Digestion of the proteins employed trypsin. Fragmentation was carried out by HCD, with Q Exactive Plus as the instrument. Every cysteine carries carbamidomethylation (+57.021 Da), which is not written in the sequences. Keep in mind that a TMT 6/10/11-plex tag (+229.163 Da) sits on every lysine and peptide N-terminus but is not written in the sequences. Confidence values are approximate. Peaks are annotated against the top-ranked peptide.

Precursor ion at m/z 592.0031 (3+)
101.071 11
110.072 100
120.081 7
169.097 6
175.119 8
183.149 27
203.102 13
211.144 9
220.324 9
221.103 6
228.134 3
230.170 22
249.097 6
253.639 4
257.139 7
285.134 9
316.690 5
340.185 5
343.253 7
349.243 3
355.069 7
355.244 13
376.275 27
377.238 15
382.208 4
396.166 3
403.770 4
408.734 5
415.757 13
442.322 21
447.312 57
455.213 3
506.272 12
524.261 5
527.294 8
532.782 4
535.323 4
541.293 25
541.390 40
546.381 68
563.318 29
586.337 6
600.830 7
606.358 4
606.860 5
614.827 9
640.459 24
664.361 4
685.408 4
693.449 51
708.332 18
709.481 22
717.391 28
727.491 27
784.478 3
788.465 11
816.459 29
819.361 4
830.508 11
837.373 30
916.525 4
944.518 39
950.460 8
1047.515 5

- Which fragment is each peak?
  175.119 is y1+, 506.272 is y4+, 253.639 is y4++, 708.332 is y6+, 837.373 is y7+, 950.460 is y8+, 1047.515 is y9+, 524.261 is y9++, 343.253 is b1+, 442.322 is b2+, 541.390 is b3+, 640.459 is b4+, 727.491 is b5+, 819.361 is y7-H2O+, 709.481 is b5-H2O+, 340.185 is internal-PIE, 455.213 is internal-PIED, 230.170 is tag ion

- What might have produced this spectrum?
  LVVVSPIEDSPAYR
Estimated probability: 99%
Not ruled out: none

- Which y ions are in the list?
  y1, y4, y6, y7, y8 and y9.

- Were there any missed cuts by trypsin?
  Count: 0.

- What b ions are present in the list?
  b1, b2, b3, b4 and b5.